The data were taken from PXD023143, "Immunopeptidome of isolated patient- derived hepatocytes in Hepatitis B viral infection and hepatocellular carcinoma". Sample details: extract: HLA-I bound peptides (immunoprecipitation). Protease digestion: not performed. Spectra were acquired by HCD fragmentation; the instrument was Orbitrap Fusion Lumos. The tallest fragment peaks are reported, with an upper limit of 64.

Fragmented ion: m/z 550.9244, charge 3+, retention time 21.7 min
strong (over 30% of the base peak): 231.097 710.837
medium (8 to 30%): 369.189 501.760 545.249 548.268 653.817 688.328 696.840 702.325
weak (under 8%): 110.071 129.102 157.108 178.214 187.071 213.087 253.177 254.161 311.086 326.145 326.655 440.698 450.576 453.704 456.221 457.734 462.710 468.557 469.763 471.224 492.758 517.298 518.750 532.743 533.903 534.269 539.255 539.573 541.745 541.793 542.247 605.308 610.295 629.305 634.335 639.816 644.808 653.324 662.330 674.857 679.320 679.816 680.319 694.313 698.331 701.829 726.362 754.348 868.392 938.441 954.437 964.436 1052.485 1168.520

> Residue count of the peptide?
16 residues long.

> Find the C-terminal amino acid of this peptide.
Aspartate, D.

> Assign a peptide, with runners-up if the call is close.
1) RPDSPGSGNARPNNPD	99%

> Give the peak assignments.
213.087 -> y2-H2O+ | 231.097 -> y2+ | 254.161 -> b2+ | 326.145 -> int(PNN) | 369.189 -> b3+ | 440.698 -> y8-NH3++ | 456.221 -> b4+ | 545.249 -> p-NH3+++ | 548.268 -> b11++ | 610.295 -> b6+ | 644.808 -> b13-H2O++ | 653.817 -> b13++ | 679.320 -> b7-H2O+ | 701.829 -> b14-H2O++ | 702.325 -> b14-NH3++ | 710.837 -> b14++ | 754.348 -> b8+ | 868.392 -> b9+ | 954.437 -> y9+

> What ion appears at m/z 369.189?
At m/z 369.189: b3+, corresponding to the first 3 residues (RPD), charge 1+.

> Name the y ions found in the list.
y2 and y9.

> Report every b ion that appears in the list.
b2, b3, b4, b6, b8, b9, b11, b13 and b14.

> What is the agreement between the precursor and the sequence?
The m/z calculates to 550.9241, so the error is +0.5 ppm.